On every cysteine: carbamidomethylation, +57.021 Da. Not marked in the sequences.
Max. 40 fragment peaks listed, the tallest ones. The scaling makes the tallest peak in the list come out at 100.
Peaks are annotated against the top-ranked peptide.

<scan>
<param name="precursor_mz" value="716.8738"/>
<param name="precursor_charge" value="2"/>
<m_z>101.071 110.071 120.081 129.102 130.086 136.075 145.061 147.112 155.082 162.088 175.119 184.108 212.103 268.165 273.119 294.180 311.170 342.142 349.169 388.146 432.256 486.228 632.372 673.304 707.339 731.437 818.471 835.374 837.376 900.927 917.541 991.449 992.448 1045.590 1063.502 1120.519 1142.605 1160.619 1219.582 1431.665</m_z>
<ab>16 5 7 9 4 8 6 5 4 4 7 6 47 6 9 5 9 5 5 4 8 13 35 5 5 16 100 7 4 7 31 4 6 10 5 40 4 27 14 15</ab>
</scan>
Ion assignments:
- 101.07: imm. Q
- 145.06: b(2)
- 175.12: y(1)
- 273.12: b(3)
- 388.15: b(4)
- 432.26: y(4)
- 632.37: y(6)
- 731.44: y(7)
- 818.47: y(8)
- 917.54: y(9)
- 1045.59: y(10)
- 1142.61: y(11)-18
- 1160.62: y(11)
Match: SGQS[Formyl]QVSVSLSGIR
Posterior probability: 0.90
Next best: -
Modifications: formylation on S4; Molecular formula: C58H101N19O23; Calculated monoisotopic mass: 1431.7318 Da; Error: +0.9 ppm; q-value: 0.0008; Protein match: Polysaccharide export protein (Fjoh_0353, A5FN31); Protein positions: 221-234; Species: Flavobacterium johnsoniae; Measured neutral mass: 1431.733 Da; Order not shown by the fragments: S1-G2, S9-L10, S11-I13

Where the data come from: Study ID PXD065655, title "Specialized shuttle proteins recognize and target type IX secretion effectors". The sample comes from Flavobacterium johnsoniae. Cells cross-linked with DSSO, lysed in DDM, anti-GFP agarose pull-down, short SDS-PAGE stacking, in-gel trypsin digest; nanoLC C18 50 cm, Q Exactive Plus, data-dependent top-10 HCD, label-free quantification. Cleaved with trypsin. The instrument used was Q Exactive Plus. Fragment peaks have been charge-reduced to 1+ wherever their charge could be determined.